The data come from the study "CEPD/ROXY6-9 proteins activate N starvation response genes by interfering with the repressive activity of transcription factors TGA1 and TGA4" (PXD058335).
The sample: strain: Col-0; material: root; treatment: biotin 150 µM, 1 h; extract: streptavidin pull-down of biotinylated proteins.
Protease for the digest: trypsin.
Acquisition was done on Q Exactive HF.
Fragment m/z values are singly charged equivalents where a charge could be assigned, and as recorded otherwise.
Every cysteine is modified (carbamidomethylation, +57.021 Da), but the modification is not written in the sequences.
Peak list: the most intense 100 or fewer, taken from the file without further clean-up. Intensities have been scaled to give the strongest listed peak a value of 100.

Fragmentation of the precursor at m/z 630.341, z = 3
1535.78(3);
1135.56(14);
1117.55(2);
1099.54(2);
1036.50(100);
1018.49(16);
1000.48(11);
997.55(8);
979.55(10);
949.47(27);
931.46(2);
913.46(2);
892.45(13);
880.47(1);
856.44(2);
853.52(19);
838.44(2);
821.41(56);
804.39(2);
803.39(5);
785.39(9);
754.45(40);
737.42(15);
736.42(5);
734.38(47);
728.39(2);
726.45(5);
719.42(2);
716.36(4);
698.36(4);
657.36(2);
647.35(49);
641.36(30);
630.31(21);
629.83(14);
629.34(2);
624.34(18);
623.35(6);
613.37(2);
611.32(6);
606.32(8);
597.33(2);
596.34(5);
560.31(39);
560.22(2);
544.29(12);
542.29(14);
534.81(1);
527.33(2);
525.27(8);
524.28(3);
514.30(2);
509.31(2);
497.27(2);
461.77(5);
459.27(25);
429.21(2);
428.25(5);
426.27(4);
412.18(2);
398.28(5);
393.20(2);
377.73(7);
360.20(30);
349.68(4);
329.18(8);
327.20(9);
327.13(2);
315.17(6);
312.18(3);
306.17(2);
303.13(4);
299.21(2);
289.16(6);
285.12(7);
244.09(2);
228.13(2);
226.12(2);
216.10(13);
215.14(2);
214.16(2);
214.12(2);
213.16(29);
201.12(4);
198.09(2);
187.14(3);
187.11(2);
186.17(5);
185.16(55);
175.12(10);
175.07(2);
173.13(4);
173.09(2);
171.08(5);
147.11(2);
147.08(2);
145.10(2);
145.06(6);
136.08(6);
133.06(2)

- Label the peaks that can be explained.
  - 175.12: y1
- 289.16: y2
- 360.20: y3
- 459.27: y4
- 560.31: y5
- 647.35: y6
- 734.38: y7
- 821.41: y8
- 892.45: y9
- 949.47: y10
- 1036.50: y11
- 1135.56: y12
- 213.16: b2
- 327.20: b4
- 426.27: b5
- 641.36: b7
- 754.45: b8
- 853.52: b9
- 716.36: y7-H2O
- 803.39: y8-H2O
- 804.39: y8-NH3
- 931.46: y10-H2O
- 1018.49: y11-H2O
- 509.31: b6-H2O
- 623.35: b7-H2O
- 737.42: b8-NH3
- 979.55: b11-H2O
- 185.16: a2
- 299.21: a4
- 398.28: a5
- 613.37: a7
- 624.34: parent-H2O+++
- 145.06: int(SG)
- 147.08: int(SS-CO)
- 173.13: int(VT-CO)
- 175.07: int(SS)
- 187.11: int(VS)
- 198.09: int(TN-H2O)
- 201.12: int(VT)
- 214.12: int(VGG)
- 216.10: int(TN)
- 228.13: int(NL)
- 303.13: int(SGAS)
- 315.17: int(VTN)
- 329.18: int(TNL)
- 428.25: int(VTNL)
- 186.17: a2 iso1
- 214.16: b2 iso1

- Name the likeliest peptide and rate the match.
  LVGGVTNLVSGASSSTVANR
Confidence in the match: secure
Other candidates: -